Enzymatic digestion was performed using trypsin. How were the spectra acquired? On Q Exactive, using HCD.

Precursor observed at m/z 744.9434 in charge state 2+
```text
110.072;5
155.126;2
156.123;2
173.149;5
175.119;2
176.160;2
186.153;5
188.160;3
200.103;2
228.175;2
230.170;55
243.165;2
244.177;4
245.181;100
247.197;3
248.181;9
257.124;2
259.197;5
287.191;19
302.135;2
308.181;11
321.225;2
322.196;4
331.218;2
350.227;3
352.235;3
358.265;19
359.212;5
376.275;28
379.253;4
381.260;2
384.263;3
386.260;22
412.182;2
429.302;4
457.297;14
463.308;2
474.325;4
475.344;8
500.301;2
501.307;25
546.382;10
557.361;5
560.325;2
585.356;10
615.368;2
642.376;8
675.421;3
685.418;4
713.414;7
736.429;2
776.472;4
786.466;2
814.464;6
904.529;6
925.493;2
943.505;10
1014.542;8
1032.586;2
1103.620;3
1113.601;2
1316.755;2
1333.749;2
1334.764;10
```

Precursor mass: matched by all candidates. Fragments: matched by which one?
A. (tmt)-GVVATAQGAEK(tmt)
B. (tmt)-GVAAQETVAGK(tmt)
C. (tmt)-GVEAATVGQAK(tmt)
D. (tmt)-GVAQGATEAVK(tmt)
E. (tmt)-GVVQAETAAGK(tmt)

(tmt)-GVAQGATEAVK(tmt), option D. Matching b and y ions: 5 for A, 7 for B, 5 for C, 18 for D and 5 for E.

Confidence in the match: secure, 99%
Ions assigned:
ion	m/z
tag ion	230.170
internal AQG	257.124
a1	259.197
b1	287.191
internal ATE	302.135
a2	358.265
y1	376.275
b2	386.260
a3	429.302
b3	457.297
y2	475.344
y3	546.382
a4	557.361
b4	585.356
b5	642.376
y4	675.421
a6	685.418
b6	713.414
p-NH3++	736.429
y5	776.472
a7	786.466
b7	814.464
y7	904.529
b8-H2O	925.493
b8	943.505
b9	1014.542
y8	1032.586
y9	1103.620
b10	1113.601